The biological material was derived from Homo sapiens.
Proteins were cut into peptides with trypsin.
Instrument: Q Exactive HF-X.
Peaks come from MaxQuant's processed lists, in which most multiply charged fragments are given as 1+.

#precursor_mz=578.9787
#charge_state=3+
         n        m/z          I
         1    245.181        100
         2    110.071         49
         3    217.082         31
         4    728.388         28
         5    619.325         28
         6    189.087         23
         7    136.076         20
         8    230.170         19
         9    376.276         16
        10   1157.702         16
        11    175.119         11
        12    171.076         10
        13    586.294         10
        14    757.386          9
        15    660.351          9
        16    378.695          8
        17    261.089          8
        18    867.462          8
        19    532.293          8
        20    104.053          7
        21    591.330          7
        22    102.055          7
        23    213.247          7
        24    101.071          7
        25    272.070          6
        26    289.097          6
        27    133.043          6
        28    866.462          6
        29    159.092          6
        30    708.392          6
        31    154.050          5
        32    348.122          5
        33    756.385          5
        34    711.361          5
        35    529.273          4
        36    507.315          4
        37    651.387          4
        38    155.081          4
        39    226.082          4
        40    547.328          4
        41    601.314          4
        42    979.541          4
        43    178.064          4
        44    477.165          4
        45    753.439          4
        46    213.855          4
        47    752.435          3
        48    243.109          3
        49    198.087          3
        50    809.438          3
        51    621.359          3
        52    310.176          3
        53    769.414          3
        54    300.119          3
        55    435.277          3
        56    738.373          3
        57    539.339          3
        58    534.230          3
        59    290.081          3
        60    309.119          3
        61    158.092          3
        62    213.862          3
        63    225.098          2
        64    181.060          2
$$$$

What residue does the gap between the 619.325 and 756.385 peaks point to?
The spacing of 137.060 matches histidine (H), whose residue mass is 137.059.

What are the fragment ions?
376.276 -> y1 | 507.315 -> y2 | 621.359 -> y3 | 708.392 -> y4 | 809.438 -> y5 | 866.462 -> y6 | 979.541 -> y7 | 532.293 -> b3 | 619.325 -> b4 | 756.385 -> b5 | 378.695 -> b5++ | 601.314 -> b4-H2O | 738.373 -> b5-H2O | 591.330 -> a4 | 728.388 -> a5 | 104.053 -> imm M | 110.071 -> imm H | 230.170 -> intact tag

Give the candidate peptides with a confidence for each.
(tmt)-STNSHLGTSNMK(tmt) 99%

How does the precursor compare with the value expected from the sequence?
Since the calculated m/z is 578.9785, the error works out to +0.4 ppm.

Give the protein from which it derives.
Replication factor C subunit 1 (RFC1, P35251), residues 131 to 142.

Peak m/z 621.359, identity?
You are looking at y3 at m/z 621.359, which corresponds to the last 3 residues (NMK), charge 1+.